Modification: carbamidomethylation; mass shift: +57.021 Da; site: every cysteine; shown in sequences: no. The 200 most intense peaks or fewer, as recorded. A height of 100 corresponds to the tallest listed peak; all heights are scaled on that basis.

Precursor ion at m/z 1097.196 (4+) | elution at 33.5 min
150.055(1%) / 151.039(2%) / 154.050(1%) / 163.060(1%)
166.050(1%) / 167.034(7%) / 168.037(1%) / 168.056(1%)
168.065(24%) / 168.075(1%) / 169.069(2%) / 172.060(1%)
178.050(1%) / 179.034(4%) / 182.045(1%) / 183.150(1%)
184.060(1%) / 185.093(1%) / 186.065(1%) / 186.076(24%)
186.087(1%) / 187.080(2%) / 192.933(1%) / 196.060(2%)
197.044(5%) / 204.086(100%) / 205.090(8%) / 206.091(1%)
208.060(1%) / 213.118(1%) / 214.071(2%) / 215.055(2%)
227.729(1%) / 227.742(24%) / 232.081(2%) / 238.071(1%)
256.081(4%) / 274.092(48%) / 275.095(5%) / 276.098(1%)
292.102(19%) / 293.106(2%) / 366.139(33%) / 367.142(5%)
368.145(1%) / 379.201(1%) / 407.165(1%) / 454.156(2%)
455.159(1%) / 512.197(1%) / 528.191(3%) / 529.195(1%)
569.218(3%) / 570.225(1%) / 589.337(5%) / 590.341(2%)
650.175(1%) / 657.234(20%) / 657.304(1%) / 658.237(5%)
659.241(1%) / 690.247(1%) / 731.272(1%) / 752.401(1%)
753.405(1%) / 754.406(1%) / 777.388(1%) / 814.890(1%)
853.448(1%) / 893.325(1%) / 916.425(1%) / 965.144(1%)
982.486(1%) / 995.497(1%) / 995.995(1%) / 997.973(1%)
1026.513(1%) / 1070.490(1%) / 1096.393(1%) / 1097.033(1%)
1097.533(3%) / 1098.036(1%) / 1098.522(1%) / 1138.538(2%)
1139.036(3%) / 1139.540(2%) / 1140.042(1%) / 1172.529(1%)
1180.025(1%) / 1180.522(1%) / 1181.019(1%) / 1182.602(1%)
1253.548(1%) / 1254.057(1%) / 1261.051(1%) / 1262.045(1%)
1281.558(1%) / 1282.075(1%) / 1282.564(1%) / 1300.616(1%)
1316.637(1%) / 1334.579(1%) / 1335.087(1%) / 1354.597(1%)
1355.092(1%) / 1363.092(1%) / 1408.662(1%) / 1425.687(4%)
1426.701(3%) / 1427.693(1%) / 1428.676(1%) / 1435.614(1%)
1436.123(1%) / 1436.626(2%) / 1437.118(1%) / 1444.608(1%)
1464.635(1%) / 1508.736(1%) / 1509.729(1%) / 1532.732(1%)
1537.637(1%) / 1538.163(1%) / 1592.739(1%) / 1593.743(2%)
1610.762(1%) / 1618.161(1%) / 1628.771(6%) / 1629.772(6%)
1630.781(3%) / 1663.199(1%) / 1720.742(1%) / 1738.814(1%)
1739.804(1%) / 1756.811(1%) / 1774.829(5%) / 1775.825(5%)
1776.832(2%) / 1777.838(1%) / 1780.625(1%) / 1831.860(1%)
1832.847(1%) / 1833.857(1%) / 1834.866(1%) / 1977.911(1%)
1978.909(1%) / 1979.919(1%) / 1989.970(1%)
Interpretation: unknown

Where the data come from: Digestion: trypsin. MS2 fragmentation method: HCD.